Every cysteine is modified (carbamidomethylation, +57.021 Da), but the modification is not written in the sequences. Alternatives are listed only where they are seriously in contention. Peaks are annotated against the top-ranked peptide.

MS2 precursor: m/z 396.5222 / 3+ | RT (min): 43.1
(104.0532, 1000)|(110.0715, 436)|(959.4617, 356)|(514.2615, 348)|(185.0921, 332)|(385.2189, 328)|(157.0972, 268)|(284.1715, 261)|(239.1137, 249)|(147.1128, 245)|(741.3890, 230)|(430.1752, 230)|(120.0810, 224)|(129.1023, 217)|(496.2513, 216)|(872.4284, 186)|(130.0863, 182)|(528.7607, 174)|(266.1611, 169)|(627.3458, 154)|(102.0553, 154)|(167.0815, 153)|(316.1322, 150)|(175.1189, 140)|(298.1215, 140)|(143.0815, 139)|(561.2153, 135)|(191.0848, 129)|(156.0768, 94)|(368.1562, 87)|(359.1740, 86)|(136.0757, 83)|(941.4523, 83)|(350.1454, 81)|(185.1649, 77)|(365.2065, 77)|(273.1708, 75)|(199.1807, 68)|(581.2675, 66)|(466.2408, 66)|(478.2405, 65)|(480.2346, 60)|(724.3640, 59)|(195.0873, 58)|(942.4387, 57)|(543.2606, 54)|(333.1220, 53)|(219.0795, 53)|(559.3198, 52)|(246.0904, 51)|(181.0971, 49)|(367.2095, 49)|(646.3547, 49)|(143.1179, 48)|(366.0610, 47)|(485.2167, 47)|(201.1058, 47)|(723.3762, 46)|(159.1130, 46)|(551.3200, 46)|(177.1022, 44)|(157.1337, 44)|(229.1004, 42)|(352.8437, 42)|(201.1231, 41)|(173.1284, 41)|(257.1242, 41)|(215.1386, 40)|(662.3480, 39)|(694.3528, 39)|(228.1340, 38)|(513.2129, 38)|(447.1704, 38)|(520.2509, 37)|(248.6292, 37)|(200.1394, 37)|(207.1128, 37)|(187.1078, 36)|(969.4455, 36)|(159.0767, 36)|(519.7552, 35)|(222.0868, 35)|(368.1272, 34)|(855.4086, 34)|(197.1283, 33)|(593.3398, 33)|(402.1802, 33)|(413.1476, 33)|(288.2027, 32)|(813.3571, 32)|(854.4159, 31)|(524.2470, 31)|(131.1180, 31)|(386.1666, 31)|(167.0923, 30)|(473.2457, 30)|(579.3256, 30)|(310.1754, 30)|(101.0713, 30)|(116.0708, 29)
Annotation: 147.11 -> y_1 +K | 284.17 -> y_2 +H | 385.22 -> y_3 +T | 514.26 -> y_4 +Q[+0.9840] | 627.35 -> y_5 +I | 741.39 -> y_6 +N | 872.43 -> y_7 +M | 959.46 -> y_8 +S | 480.23 -> y_8²⁺ | 528.76 -> y_9²⁺ +P | 352.84 -> y_9³⁺ | 229.10 -> b_2 +MP | 316.13 -> b_3 +S | 447.17 -> b_4 +M | 561.22 -> b_5 +N | 129.10 -> y_1-H2O | 130.09 -> y_1-NH3 | 266.16 -> y_2-H2O | 367.21 -> y_3-H2O | 496.25 -> y_4-H2O | 248.63 -> y_4-H2O²⁺ | 723.38 -> y_6-H2O | 724.36 -> y_6-NH3 | 854.42 -> y_7-H2O | 855.41 -> y_7-NH3 | 941.45 -> y_8-H2O | 942.44 -> y_8-NH3 | 519.76 -> y_9-H2O²⁺ | 520.25 -> y_9-NH3²⁺ | 298.12 -> b_3-H2O | 201.11 -> a_2 | 157.10 -> int(PS-CO) | 167.08 -> int(PS-H2O) | 185.09 -> int(PS) | 191.08 -> int(SM-CO) | 200.14 -> int(NI-CO) | 219.08 -> int(SM) | 228.13 -> int(NI) | 239.11 -> int(TH) | 246.09 -> int(MN) | 333.12 -> int(SMN) | 350.15 -> int(Q[+0.9840]TH-H2O) | 359.17 -> int(MNI) | 368.16 -> int(Q[+0.9840]TH) | 430.18 -> int(PSMN) | 543.26 -> int(PSMNI) | 104.05 -> immonium M | 110.07 -> immonium H
Putative IDs: {"MPSMNIQ[+0.9840]THK": "99%"}
Formula: C49H82N14O16S2
Precursor error: -2.3 ppm
Bonds covered: 9 of 9
Protein's organism: Homo sapiens
Precursor neutral mass: 1186.545 Da

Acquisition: The sample was obtained from Homo sapiens. Experimental condition: material: saliva; clinical group: healthy; fraction: 5. The digesting enzyme was trypsin. Tandem mass spectra were obtained by HCD.